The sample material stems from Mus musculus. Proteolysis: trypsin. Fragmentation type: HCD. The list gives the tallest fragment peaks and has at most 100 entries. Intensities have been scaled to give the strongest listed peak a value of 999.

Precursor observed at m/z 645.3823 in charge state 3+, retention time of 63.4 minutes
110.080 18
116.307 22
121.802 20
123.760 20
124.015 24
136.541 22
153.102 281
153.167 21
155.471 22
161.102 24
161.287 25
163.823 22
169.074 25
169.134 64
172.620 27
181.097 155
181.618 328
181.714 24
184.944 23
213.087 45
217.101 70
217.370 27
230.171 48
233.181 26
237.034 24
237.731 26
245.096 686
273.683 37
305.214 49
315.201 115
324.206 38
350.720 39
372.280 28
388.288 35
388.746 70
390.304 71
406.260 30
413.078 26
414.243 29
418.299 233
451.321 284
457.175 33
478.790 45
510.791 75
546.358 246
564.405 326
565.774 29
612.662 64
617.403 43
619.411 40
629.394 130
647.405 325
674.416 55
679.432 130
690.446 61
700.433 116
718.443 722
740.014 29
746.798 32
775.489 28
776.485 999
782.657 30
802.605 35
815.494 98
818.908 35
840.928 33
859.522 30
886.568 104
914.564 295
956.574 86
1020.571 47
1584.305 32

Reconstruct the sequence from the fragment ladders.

With m/z 645.3823 and charge 3+, the precursor has a neutral mass of 1933.125 Da.

From the C-terminus, the y series, with water plus one proton (19.018) as its origin:
y1 451.321: +432.303 = K(+304.21)
y2 564.405: +113.084 = L/I
y3 679.432: +115.027 = D
y4 776.485: +97.053 = P
y6 1020.571: +244.086 = a gap, perhaps D + E, or M(+15.99) + P
Last y ion to MH+: 913.56 = a gap, not read here

b series (read from the N-terminus; start 1.007, a proton):
b1 418.299: +417.292 = L/I with the terminal +304.21
b2 546.358: +128.059 = Q
b3 647.405: +101.047 = T
b4 718.443: +71.038 = A
b5 815.494: +97.051 = P
b6 914.564: +99.070 = V

Together the steps give [TMTpro]-LQTAPV{244.086}PDLK[TMTpro], with each open stretch written as its mass. Leu and Ile weigh the same, so both are written L.

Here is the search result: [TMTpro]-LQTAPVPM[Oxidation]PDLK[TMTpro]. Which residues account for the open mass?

Gap 244.086 -> PM[Oxidation] (244.088)
Its calculated mass is 1933.120 Da, and the precursor gives 1933.125.

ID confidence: 0.99
Fragment annotation: y1 (451.321) | y2 (564.405) | y3 (679.432) | y4 (776.485) | y4²⁺ (388.746) | y6 (1020.571) | y6²⁺ (510.791) | b1 (418.299) | b2 (546.358) | b3 (647.405) | b4 (718.443) | b5 (815.494) | b6 (914.564) | y5-CH4SO (859.522) | y6-CH4SO (956.574) | y6-CH4SO²⁺ (478.790) | b3-H2O (629.394) | b4-H2O (700.433) | a1 (390.304) | a3 (619.411) | a4 (690.446) | a6 (886.568) | int. PD (213.087) | int. PM[Oxidation]-CO (217.101) | int. PM[Oxidation] (245.096) | int. PM[Oxidation]PD (457.175) | tag ion (305.214)